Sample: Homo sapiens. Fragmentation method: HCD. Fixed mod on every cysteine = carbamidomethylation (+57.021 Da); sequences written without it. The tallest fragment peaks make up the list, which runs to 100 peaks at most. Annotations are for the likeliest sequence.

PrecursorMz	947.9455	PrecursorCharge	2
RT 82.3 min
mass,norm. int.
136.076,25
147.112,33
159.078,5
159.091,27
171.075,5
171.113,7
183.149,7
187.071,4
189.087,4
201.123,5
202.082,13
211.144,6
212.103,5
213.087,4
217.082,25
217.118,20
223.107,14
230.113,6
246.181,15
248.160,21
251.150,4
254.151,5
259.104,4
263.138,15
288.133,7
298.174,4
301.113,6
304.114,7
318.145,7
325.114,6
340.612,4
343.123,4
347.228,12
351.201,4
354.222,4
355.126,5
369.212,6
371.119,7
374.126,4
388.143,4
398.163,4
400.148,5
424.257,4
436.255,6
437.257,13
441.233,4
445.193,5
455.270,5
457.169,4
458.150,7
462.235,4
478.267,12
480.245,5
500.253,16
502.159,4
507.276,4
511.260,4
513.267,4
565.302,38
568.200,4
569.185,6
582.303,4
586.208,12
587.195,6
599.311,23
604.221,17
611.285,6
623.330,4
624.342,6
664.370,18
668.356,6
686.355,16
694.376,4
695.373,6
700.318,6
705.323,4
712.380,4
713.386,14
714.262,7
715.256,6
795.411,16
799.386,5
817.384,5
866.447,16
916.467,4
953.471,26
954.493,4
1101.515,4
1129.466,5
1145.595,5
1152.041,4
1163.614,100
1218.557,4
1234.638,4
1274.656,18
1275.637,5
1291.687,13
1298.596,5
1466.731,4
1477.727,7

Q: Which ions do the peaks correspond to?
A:
y1 +K: 147.112
y2 +T: 248.160
y3 +V: 347.228
y4 +M: 478.267
y5 +S: 565.302
y6 +V: 664.370
y7 +M: 795.411
y8 +A: 866.447
y9 +S: 953.471
y11 +PL: 1163.614
y11(2+): 582.303
y12 +Q: 1291.687
y14 +GE: 1477.727
b2 +TD: 217.082
b3 +S: 304.114
b6 +NGE: 604.221
y11-H2O: 1145.595
y12-NH3: 1274.656
b4-H2O: 400.148
b5-H2O: 457.169
b5-NH3: 458.150
b6-H2O: 586.208
b6-NH3: 587.195
b7-H2O: 714.262
b7-NH3: 715.256
a2: 189.087
int(SA): 159.078
int(PL-CO): 183.149
int(GE): 187.071
int(LS): 201.123
int(SN): 202.082
int(PL): 211.144
int(SNG): 259.104
int(PLS): 298.174
int(NGE): 301.113
int(MVS): 318.145
int(PLSA): 369.212
int(SNGE): 388.143
int(PLSAM): 500.253

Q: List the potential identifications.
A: TDSNGEQPLSAMVSMVTK (confidence 99%)